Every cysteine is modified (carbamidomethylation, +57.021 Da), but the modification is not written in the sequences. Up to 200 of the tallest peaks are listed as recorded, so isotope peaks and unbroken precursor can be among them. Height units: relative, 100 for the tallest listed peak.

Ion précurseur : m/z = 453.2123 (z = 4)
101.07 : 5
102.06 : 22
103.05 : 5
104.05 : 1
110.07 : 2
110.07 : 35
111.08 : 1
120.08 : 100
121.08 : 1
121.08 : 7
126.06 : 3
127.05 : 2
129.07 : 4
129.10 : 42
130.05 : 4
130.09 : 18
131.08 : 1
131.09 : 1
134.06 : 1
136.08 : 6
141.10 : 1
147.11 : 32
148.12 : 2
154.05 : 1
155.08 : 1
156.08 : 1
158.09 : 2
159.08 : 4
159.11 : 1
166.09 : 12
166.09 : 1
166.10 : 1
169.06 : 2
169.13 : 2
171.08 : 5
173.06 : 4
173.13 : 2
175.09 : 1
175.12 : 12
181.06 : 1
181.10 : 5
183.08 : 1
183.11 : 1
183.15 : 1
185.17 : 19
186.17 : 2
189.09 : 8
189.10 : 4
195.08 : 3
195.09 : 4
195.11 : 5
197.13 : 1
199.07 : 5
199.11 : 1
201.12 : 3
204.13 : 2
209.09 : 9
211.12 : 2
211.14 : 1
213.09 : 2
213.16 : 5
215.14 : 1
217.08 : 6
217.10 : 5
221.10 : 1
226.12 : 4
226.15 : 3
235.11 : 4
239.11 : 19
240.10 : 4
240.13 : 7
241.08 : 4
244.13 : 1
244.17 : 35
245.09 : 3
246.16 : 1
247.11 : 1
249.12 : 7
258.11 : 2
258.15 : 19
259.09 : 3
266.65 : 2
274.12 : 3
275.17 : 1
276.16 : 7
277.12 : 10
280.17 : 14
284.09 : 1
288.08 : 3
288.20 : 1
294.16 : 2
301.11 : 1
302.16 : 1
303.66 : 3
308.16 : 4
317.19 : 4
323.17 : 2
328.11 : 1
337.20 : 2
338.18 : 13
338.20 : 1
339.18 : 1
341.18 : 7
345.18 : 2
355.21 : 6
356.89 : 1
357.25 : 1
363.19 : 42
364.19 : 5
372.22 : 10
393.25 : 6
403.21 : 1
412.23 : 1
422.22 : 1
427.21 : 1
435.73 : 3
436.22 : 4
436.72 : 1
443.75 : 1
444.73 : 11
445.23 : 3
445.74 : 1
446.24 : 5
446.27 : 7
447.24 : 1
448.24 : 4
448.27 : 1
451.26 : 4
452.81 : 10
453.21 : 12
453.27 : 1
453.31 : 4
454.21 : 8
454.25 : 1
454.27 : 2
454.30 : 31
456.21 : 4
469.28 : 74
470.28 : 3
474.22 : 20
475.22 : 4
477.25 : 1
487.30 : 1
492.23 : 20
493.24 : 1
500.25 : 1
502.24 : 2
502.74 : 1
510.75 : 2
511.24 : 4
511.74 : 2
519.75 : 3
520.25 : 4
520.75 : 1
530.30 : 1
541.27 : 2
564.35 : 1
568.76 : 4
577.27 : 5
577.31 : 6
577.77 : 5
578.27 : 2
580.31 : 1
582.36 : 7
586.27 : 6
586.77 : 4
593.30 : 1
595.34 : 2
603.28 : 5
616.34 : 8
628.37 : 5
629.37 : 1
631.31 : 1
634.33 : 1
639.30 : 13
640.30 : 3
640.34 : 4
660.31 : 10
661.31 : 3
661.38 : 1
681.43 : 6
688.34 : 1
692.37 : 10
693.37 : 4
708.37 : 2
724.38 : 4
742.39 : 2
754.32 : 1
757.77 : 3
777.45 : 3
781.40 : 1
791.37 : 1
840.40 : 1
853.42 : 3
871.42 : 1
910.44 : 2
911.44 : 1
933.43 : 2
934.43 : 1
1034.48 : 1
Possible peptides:
#1 HTVKFEEQGDFESEK - secure, 99%
PTMs: none
Precursor mass error: -0.9 ppm
Bond coverage: 11 of 14
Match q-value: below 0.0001
Protein: Oxysterol-binding protein-related protein 8 (OSBPL8, Q9BZF1)
Organism: Homo sapiens
Observed mass: 1808.820 Da
Order taken from the database: H1-T2, K4-E6
Labelled peaks: imm(Q) (101.07); imm(E) (102.06); imm(H) (110.07); imm(H) iso1 (111.08); imm(F) (120.08); imm(F) iso1 (121.08); y1-H2O (129.10); y1-NH3 (130.09); y1-NH3 iso1 (131.09); y1 (147.11); y1 iso1 (148.12); int. GD (173.06); int. TV-CO (173.13); int. TV-H2O (183.11); int. ES-CO (189.09); int. ES-H2O (199.07); int. TV (201.12); a2 (211.12); int. ES (217.08); b2-H2O (221.10); b2 (239.11); int. EQ-H2O (240.10); int. EE-H2O (241.08); int. FE-CO (249.12); int. EQ (258.11); y2-H2O (258.15); int. EE (259.09); y2 (276.16); int. FE (277.12); int. QGD (301.11); b3 (338.18); b3 iso1 (339.18); y3-H2O (345.18); y3 (363.19); y3 iso1 (364.19); b7-H2O 2+ (427.21); b7 2+ (436.22); b4-H2O (448.27); precursor 4+ (453.21); y4-H2O (474.22); y4-H2O iso1 (475.22); y4 (492.23); y4 iso1 (493.24); b8 2+ (500.25); b9-H2O 2+ (519.75); b9-NH3 2+ (520.25); b9-NH3 2+ iso1 (520.75); b10-H2O 2+ (577.27); b10-H2O 2+ iso1 (577.77); b10-H2O 2+ iso2 (578.27); b10 2+ (586.27); b10 2+ iso1 (586.77); b5-H2O (595.34); y5 (639.30); b6-H2O (724.38); b6 (742.39); y6 (754.32); b7-H2O (853.42)

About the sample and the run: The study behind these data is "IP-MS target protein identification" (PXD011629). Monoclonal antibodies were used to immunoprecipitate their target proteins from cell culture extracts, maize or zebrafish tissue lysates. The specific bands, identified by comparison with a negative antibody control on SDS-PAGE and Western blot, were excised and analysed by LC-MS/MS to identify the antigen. Recorded for this sample: material: SDS-PAGE gel band of immunoprecipitate; treatment: immunoprecipitation with monoclonal antibody; extract: antibody pull-down, in-gel digest. Peptides were produced with trypsin as the protease. Fragmented by HCD.